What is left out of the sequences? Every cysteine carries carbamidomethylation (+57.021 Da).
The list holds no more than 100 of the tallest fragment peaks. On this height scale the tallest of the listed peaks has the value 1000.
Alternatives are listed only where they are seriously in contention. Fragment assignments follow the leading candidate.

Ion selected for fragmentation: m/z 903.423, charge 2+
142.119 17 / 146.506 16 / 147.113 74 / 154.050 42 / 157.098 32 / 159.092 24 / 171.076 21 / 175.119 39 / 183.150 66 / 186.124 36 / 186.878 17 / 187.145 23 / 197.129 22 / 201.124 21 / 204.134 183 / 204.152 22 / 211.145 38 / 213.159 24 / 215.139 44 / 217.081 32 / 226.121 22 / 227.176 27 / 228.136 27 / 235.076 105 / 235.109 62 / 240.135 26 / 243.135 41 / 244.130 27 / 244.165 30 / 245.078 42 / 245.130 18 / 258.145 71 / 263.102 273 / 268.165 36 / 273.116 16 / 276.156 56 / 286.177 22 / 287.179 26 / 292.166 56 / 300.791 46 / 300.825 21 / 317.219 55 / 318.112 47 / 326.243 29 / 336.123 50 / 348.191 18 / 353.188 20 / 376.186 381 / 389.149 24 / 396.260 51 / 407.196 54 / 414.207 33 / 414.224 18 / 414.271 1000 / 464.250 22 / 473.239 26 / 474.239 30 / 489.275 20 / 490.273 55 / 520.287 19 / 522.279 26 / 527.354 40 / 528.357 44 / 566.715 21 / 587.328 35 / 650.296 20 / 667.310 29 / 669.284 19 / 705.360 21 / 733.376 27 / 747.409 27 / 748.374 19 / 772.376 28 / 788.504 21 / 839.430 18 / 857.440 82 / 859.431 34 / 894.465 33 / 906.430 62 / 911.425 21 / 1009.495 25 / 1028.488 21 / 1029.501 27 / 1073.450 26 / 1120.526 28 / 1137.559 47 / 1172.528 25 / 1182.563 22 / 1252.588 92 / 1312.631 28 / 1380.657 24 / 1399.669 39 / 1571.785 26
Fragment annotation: y1 at 147.113, a2 at 235.109, y2-H2O at 258.145, b2 at 263.102, y2 at 276.156, int(DFL) at 376.186, y3 at 407.196, y4 at 520.287, b5 at 669.284, y6 at 747.409, y12(2+) at 772.376, y7 at 894.465, y8 at 1009.495, y9-NH3 at 1120.526, y9 at 1137.559, b9 at 1172.528, y10 at 1252.588, y11 at 1380.657, b11 at 1399.669
Proposed sequence: FDYKDQDFLNLMEK
Reliability: high, 95%
Alternatives: nothing close
Mods: none; Chemical formula: C82H120N18O26S; Explained intensity: 28%; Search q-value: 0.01; Stretches of unproven order: F1-D2

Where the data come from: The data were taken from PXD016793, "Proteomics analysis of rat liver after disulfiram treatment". Sample from Rattus norvegicus. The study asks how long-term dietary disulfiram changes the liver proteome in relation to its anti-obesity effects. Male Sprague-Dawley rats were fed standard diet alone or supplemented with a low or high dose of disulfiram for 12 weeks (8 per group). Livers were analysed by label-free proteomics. Experimental condition: strain: Sprague-Dawley; material: liver; treatment: none (standard diet alone); dose: 0 mg/kg body weight; medium: standard diet; time: 12 weeks. Proteolytic enzyme: trypsin. Instrument: Q Exactive (fragmentation by HCD).